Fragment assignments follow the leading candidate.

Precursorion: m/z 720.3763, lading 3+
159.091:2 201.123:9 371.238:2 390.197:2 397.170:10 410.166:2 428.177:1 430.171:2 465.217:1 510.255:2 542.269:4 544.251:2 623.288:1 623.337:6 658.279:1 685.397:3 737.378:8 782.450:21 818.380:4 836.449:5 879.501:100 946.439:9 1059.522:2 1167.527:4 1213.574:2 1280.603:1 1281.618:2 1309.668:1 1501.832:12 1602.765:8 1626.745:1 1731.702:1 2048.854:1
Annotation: y3 = 371.238, y6 = 685.397, y7 = 782.450, y8 = 879.501, y14 = 1501.832, b4 = 430.171, b6 = 658.279, b11 = 1167.527, b12 = 1280.603, int SL = 201.123, int DPPS = 397.170, int PPSDI = 510.255, int PPSDIL = 623.337, W immonium = 159.091
Suggested sequence: GGEWLDPPSDILPPNSLPVR
ID confidence: 0.90
Other possibilities: none close
Chemical formula: C98H151N25O30
Precursor mass error: +0.6 ppm
Bonds covered: 7 of 19
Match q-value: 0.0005
Precursor neutral mass: 2158.107 Da
Residues whose order the peaks leave open: G1-W4, L5-D6, P7-I11, N15-L17, P18-R20

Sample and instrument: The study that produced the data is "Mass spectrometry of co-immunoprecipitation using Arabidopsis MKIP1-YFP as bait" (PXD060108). Species of origin: Arabidopsis thaliana. The sample: strain: Col-0; extract: anti-YFP co-immunoprecipitate. Protease: trypsin. Instrument of acquisition: Q Exactive. Where isotope peaks gave a fragment's charge, it was converted to its singly charged m/z.